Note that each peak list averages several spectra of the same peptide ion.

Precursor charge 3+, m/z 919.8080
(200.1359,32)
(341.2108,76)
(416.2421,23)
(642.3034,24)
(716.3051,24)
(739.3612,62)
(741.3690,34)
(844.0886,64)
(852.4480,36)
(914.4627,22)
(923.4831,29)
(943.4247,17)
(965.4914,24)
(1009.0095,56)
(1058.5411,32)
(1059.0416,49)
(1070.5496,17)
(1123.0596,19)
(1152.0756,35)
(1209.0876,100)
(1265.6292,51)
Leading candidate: NLLN[+0.9840]GEVSDLQVSGLFFAIGHEPATK [highly likely]
Mods: deamidation on N4
Residues whose order the peaks leave open: N1-L2, N4-G5, L10-F16, G20-E22, P23-K26
Peak assignments:
(200.1359,32) a2
(341.2108,76) b3
(416.2421,23) y4
(642.3034,24) b6
(716.3051,24) n/a
(739.3612,62) y7
(741.3690,34) b7
(844.0886,64) y24³⁺
(852.4480,36) y8
(914.4627,22) n/a
(923.4831,29) y9
(943.4247,17) b9
(965.4914,24) y18²⁺
(1009.0095,56) y19²⁺
(1058.5411,32) y20²⁺
(1059.0416,49) y20²⁺ 13C
(1070.5496,17) y10
(1123.0596,19) y21²⁺
(1152.0756,35) n/a
(1209.0876,100) y23²⁺
(1265.6292,51) y24²⁺

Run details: Organism: Zea mays. Fragmentation: CID.